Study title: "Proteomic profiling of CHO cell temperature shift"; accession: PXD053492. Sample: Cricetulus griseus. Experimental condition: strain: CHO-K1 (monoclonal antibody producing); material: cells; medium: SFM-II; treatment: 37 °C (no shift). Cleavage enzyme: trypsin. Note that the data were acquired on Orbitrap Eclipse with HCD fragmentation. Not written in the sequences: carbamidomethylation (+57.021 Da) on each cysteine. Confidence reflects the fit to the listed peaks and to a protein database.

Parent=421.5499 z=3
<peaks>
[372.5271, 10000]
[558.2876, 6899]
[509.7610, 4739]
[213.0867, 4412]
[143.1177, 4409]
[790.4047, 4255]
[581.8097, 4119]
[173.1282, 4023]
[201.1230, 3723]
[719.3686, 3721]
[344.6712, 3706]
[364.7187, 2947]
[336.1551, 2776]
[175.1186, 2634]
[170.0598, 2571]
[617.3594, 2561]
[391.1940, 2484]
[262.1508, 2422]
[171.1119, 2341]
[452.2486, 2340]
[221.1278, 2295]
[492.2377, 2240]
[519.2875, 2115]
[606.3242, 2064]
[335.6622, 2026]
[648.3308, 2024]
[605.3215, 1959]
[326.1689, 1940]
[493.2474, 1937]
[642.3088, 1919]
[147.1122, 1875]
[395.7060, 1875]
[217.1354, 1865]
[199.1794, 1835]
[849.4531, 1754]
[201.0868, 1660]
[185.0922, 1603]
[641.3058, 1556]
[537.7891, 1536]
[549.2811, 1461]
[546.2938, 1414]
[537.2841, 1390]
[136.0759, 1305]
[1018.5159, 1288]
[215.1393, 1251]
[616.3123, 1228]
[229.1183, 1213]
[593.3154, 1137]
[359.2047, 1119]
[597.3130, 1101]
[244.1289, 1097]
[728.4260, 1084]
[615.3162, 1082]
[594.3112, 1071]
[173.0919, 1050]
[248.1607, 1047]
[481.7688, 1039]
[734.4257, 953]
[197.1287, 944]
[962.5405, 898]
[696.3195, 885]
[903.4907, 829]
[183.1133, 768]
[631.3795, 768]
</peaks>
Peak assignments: 175.1186 -> y_1 +R | 262.1508 -> y_2 +S | 391.1940 -> y_3 +E | 519.2875 -> y_4 +K | 648.3308 -> y_5 +E | 719.3686 -> y_6 +A | 790.4047 -> y_7 +A | 395.7060 -> y_7++ | 903.4907 -> y_8 +L | 452.2486 -> y_8++ | 1018.5159 -> y_9 +D | 509.7610 -> y_9++ | 558.2876 -> y_10++ +P | 372.5271 -> y_10+++ | 615.3162 -> b_6 | 549.2811 -> y_10-H2O++ | 217.1354 -> a_2 | 326.1689 -> internal PDL
Proposed peptide: FPDLAAEKESR (prob. 99%)
Chemical formula: C55H87N15O19; Precursor error: -1.9 ppm; Share of listed intensity explained: 38%; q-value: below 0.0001; Residues whose order the peaks leave open: none